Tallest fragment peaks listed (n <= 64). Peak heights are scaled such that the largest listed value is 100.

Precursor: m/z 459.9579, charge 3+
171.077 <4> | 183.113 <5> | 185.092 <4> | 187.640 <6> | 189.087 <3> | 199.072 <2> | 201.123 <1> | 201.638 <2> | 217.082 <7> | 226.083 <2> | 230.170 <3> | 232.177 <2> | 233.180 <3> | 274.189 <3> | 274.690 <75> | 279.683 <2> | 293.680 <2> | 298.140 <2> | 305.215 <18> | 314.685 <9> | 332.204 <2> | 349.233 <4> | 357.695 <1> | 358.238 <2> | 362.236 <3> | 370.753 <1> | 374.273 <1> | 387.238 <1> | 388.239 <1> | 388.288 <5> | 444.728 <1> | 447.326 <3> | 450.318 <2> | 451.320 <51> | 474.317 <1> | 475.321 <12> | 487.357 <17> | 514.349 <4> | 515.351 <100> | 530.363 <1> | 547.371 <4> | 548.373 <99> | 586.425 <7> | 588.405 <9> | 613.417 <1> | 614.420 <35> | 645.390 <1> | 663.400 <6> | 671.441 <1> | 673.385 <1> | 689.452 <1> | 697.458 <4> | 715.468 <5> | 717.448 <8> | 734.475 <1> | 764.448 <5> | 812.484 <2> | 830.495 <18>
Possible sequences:
1) (+304.21)-PLVTDPK(+304.21) | firm, 98%
Elemental formula: C51[13C]14H110N10[15N]4O17; Theoretical neutral mass: 1376.8524 Da; Precursor mass error: -0.4 ppm; Share of listed intensity explained: 81%; Bonds covered: 5 of 6; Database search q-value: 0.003; Protein match: Glycerol-3-phosphate dehydrogenase, mitochondrial (Gpd2, Q64521); Location: 403-409
Assignments:
515.351: b2+
548.373: y2+
274.690: y2++
451.320: y1+
614.420: b3+
830.495: b5+
305.215: cleaved tag
487.357: a2+
586.425: a3+
217.082: int. TD
663.400: y3+
183.113: int. VT-H2O
715.468: b4+
764.448: y4+
697.458: b4-H2O+
189.087: int. TD-CO
199.072: int. TD-H2O
332.204: y3++
812.484: b5-H2O+
374.273: a1+
201.123: int. VT
645.390: y3-H2O+
530.363: y2-H2O+

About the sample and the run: Taxonomy: Mus musculus. The protease here was trypsin. Tandem mass spectra were obtained by HCD.